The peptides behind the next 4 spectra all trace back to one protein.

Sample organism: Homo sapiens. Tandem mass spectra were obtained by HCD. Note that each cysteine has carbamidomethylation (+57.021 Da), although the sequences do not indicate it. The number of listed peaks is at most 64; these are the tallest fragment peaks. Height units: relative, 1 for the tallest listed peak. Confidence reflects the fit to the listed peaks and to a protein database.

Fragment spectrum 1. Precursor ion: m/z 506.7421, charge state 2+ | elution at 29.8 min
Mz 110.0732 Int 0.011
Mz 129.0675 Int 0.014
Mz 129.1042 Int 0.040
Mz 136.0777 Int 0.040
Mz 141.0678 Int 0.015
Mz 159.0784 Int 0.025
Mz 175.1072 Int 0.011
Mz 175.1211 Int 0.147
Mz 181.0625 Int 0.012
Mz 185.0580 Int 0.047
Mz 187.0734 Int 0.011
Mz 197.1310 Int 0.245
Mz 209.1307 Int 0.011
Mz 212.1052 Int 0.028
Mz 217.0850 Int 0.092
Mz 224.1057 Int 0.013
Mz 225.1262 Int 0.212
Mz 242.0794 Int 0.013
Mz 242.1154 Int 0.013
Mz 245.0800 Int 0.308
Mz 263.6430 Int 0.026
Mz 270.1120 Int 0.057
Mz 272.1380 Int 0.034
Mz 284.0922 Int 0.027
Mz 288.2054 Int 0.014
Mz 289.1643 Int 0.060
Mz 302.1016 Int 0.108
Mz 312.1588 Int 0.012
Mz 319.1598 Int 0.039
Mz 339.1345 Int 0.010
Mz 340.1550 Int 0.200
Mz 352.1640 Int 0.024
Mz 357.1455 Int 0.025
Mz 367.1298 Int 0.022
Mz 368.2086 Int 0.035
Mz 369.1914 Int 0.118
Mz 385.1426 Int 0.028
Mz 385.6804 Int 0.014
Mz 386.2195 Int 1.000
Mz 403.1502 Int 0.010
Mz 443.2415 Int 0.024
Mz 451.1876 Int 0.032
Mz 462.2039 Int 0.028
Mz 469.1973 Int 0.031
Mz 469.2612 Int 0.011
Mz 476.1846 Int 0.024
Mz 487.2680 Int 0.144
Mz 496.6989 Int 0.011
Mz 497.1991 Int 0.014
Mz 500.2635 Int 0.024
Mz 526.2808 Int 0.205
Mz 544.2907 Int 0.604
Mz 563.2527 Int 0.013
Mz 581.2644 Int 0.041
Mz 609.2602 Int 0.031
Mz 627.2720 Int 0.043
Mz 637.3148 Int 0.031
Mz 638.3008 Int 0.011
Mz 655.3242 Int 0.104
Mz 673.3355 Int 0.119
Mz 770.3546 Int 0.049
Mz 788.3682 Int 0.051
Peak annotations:
m/z 386.2195: y3
m/z 544.2907: y5
m/z 245.0800: int(DE)
m/z 197.1310: a2
m/z 225.1262: b2
m/z 526.2808: y5-H2O
m/z 340.1550: b3
m/z 175.1211: y1
m/z 487.2680: y4
m/z 673.3355: y6
m/z 369.1914: y3-NH3
m/z 302.1016: int(DEG)
m/z 655.3242: y6-H2O
m/z 217.0850: int(DE-CO)
m/z 289.1643: y2
m/z 788.3682: y7
m/z 770.3546: y7-H2O
m/z 627.2720: b6
m/z 368.2086: y3-H2O
m/z 272.1380: y2-NH3
m/z 451.1876: b4-H2O
m/z 609.2602: b6-H2O
m/z 469.1973: b4
m/z 212.1052: int(PN)
m/z 284.0922: int(DEG-H2O)
m/z 263.6430: y5-H2O 2+
m/z 159.0784: int(GT)
m/z 141.0678: int(GT-H2O)
m/z 385.6804: y7-H2O 2+
m/z 312.1588: a3
m/z 187.0734: int(EG)
m/z 469.2612: y4-H2O
m/z 403.1502: int(DEGT)
Top hit: (pyro)-QLDEGTPNR, probability 99%

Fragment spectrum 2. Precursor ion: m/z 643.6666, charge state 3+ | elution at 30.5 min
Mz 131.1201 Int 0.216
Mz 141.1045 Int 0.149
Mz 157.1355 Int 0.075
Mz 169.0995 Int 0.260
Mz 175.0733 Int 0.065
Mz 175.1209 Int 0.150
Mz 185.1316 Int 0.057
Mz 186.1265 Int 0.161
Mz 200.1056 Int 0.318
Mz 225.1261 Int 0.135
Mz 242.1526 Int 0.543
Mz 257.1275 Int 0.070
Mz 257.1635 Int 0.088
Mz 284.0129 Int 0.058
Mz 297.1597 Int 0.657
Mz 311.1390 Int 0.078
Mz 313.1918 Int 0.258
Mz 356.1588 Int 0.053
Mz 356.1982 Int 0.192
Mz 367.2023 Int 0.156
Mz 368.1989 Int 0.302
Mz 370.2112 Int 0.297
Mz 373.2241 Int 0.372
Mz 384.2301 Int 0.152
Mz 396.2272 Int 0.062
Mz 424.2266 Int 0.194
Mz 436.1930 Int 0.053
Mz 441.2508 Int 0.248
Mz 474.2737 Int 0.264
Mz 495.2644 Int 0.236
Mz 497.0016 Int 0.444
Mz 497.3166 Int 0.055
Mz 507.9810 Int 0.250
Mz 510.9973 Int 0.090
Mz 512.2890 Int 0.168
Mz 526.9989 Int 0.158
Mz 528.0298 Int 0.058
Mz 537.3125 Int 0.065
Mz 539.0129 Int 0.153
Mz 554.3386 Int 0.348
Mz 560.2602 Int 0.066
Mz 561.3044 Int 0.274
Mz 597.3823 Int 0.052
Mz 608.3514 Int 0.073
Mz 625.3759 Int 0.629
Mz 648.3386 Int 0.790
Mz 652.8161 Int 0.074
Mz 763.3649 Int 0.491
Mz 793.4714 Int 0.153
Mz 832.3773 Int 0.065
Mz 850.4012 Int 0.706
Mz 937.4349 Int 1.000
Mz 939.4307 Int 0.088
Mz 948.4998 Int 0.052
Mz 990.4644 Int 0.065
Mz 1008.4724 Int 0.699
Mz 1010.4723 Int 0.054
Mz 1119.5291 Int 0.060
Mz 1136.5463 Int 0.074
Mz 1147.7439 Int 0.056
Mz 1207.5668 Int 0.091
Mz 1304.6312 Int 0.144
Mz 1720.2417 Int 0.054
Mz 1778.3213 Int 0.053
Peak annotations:
m/z 937.4349: y9
m/z 648.3386: y6
m/z 850.4012: y8
m/z 1008.4724: y10
m/z 297.1597: int(PAQ)
m/z 625.3759: b6
m/z 242.1526: b2
m/z 763.3649: y7
m/z 373.2241: y3
m/z 554.3386: b5
m/z 200.1056: int(QA)
m/z 368.1989: int(APAQ)
m/z 370.2112: b3
m/z 561.3044: y5
m/z 474.2737: y4
m/z 169.0995: int(AP)
m/z 313.1918: int(QAL)
m/z 441.2508: b4
m/z 424.2266: b4-NH3
m/z 356.1982: y3-NH3
m/z 793.4714: b8
m/z 384.2301: int(QALA)
m/z 175.1209: y1
m/z 141.1045: int(AP-CO)
m/z 1304.6312: y13
m/z 225.1261: b2-NH3
m/z 1207.5668: y12
m/z 157.1355: int(AL-CO)
m/z 652.8161: y13 2+
m/z 608.3514: b6-NH3
m/z 257.1275: int(QQ)
m/z 560.2602: y11-NH3 2+
m/z 990.4644: y10-H2O
m/z 537.3125: b5-NH3
m/z 175.0733: int(SS)
m/z 185.1316: int(AL)
m/z 597.3823: a6
Top hit: LQQALAPAQASSN(deam)SSTPTR, probability 99%

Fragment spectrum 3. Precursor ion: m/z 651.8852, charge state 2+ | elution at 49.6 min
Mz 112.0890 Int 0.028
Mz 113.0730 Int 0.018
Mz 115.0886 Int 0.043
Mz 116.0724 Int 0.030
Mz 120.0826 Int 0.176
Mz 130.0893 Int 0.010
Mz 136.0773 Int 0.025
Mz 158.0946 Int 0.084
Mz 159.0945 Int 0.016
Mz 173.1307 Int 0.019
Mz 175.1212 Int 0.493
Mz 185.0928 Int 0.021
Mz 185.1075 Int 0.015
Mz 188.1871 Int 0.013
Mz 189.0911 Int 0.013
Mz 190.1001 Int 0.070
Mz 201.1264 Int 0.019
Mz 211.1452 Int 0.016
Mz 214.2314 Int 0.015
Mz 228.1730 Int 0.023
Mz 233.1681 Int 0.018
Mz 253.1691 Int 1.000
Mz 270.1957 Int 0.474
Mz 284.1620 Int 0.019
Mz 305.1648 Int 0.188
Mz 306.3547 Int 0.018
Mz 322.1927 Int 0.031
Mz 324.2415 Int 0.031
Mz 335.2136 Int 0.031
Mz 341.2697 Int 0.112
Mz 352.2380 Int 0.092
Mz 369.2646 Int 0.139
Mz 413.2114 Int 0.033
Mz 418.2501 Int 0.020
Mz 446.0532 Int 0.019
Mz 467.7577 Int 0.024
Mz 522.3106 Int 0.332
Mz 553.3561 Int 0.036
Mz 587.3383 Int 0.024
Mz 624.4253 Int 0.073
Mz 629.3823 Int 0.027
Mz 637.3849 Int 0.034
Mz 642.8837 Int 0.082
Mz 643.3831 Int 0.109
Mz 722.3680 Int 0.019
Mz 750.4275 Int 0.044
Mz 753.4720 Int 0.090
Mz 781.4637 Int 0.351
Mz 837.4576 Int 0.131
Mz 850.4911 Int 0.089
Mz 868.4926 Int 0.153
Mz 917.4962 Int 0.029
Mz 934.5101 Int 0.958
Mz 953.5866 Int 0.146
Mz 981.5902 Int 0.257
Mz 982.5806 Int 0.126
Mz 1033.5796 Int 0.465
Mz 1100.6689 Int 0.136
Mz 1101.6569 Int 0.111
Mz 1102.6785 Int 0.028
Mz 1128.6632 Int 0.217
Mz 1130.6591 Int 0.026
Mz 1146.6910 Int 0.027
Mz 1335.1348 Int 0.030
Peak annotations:
m/z 253.1691: b2-NH3
m/z 934.5101: y8
m/z 175.1212: y1
m/z 270.1957: b2
m/z 1033.5796: y9
m/z 781.4637: b7
m/z 522.3106: y4
m/z 981.5902: b9
m/z 1128.6632: b10
m/z 305.1648: y2-NH3
m/z 120.0826: imm F
m/z 868.4926: b8
m/z 953.5866: a9
m/z 369.2646: b3
m/z 837.4576: y7
m/z 341.2697: a3
m/z 643.3831: prec-NH3 2+
m/z 352.2380: b3-NH3
m/z 753.4720: a7
m/z 850.4911: b8-H2O
m/z 158.0946: y1-NH3
m/z 642.8837: prec-H2O 2+
m/z 750.4275: y6
m/z 553.3561: b5
m/z 413.2114: int(PSVE)
m/z 322.1927: y2
m/z 917.4962: y8-NH3
m/z 112.0890: imm R-NH3
m/z 467.7577: y8 2+
m/z 185.0928: int(PS)
m/z 418.2501: y3-NH3
m/z 201.1264: int(SL)
m/z 284.1620: int(VPS)
m/z 173.1307: int(SL-CO)
Top hit: LRVPSVESLFR, probability 99%

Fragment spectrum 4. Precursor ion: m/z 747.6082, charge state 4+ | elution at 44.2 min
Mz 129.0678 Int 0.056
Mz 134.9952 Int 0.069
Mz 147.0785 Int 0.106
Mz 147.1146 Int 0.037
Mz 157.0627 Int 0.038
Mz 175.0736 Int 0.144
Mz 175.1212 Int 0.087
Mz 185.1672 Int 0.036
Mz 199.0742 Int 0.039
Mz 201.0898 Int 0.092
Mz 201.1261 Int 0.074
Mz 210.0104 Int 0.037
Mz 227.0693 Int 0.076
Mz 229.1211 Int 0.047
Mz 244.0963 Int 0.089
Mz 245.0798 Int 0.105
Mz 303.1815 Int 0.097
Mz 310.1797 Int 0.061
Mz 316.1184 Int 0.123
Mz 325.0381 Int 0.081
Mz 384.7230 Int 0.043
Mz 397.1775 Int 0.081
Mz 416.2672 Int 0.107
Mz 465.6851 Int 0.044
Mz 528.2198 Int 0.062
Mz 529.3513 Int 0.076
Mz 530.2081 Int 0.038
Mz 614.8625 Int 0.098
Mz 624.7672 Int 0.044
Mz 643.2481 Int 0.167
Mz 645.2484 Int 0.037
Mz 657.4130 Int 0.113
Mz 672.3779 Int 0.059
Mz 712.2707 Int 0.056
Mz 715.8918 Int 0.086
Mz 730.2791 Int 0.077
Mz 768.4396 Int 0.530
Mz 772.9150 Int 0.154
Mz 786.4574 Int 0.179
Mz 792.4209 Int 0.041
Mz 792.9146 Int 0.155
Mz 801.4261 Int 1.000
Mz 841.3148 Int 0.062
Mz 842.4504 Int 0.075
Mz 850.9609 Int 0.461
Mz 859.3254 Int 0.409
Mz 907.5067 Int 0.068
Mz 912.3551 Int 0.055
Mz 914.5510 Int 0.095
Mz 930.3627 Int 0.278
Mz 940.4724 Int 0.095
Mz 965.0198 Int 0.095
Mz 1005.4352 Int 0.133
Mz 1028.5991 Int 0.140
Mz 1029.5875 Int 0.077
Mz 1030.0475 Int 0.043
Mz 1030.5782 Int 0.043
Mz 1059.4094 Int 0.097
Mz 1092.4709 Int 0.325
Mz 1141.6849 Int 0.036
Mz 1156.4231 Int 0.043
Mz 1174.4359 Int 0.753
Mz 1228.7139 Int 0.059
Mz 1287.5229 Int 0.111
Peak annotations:
m/z 801.4261: y14 2+
m/z 1174.4359: b11
m/z 768.4396: y6-H2O
m/z 850.9609: y15 2+
m/z 859.3254: b8
m/z 930.3627: b9
m/z 786.4574: y6
m/z 643.2481: b6
m/z 792.9146: y14-NH3 2+
m/z 772.9150: y13 2+
m/z 1028.5991: y8
m/z 316.1184: int(AED)
m/z 657.4130: y5
m/z 1287.5229: b12
m/z 416.2672: y3
m/z 245.0798: int(ED)
m/z 614.8625: y10 2+
m/z 1059.4094: b10
m/z 303.1815: y2
m/z 965.0198: y17 2+
m/z 914.5510: y7
m/z 201.0898: int(EA)
m/z 175.1212: y1
m/z 715.8918: y12 2+
m/z 397.1775: b4
m/z 730.2791: b7
m/z 227.0693: int(ED-H2O)
m/z 529.3513: y4
m/z 842.4504: y15-NH3 2+
m/z 201.1261: int(SL)
m/z 907.5067: y16 2+
m/z 528.2198: b5
m/z 841.3148: b8-H2O
m/z 672.3779: y11 2+
m/z 1228.7139: y10
m/z 712.2707: b7-H2O
m/z 912.3551: b9-H2O
m/z 229.1211: int(DL)
m/z 384.7230: y6-H2O 2+
m/z 1156.4231: b11-H2O
m/z 792.4209: y14-H2O 2+
m/z 1141.6849: y9
Top hit: PPSDMDSEAEDLVGNSDSLNKEQLIQR, probability 99%

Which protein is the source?
Golgin subfamily A member 4 (GOLGA4, Q13439).